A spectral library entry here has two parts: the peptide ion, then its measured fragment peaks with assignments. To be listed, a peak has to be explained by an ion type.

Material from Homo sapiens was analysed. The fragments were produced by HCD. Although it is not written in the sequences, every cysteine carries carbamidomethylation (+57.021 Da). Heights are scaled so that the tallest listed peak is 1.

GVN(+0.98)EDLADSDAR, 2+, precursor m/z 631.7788
- 634.280: 1.00 y6
- 563.241: 0.58 y5
- 129.103: 0.55 a2
- 862.389: 0.50 y8
- 246.156: 0.46 y2
- 245.078: 0.39 int N(+0.98)E
- 747.363: 0.36 y7
- 360.106: 0.33 int N(+0.98)ED
- 1106.462: 0.33 y10
- 448.218: 0.30 y4
- 272.124: 0.29 b3
- 157.098: 0.24 b2
- 991.435: 0.15 y9
- 217.083: 0.07 int N(+0.98)E-CO
- 473.187: 0.06 int N(+0.98)EDL
- 1088.431: 0.05 b11
- 516.193: 0.05 b5
- 498.186: 0.05 b5-H2O
- 175.120: 0.04 y1
- 157.108: 0.02 y1-H2O
Estimated probability: 0.99